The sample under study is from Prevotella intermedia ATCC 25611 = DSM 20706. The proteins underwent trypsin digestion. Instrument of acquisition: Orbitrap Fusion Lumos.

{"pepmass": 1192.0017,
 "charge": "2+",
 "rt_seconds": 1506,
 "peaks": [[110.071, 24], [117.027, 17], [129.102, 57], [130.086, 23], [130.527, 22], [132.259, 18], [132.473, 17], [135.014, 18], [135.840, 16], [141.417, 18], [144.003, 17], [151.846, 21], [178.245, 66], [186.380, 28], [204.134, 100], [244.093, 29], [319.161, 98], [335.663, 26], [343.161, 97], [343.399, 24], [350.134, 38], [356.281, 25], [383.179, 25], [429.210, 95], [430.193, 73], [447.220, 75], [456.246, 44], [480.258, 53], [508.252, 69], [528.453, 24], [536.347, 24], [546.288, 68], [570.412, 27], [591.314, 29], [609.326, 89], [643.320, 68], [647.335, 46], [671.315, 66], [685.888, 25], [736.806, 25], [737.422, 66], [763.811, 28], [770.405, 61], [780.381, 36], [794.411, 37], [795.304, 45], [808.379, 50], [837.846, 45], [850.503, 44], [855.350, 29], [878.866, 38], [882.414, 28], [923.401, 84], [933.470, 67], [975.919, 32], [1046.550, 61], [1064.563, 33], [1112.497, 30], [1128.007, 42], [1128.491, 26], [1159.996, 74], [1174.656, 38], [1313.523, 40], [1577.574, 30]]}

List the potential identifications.
LEQHYHDM(ox)QDM(ox)EFTVQDGK - 0.99

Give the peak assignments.
204.134: y2 +GK | 319.161: y3 +D | 447.220: y4 +Q | 546.288: y5 +V | 647.335: y6 +T | 794.411: y7 +F | 508.252: b4 | 671.315: b5 +Y | 808.379: b6 +H | 923.401: b7 +D | 1313.523: b10 +M(ox)QD | 795.304: b12++ +M(ox)E | 129.102: y1-H2O | 130.086: y1-NH3 | 429.210: y4-H2O | 430.193: y4-NH3 | 480.258: a4 | 643.320: a5 | 780.381: a6 | 1159.996: precursor-CH4SO++ | 343.161: VQD internal | 110.071: imm. H

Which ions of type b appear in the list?
b4, b5, b6, b7, b10 and b12.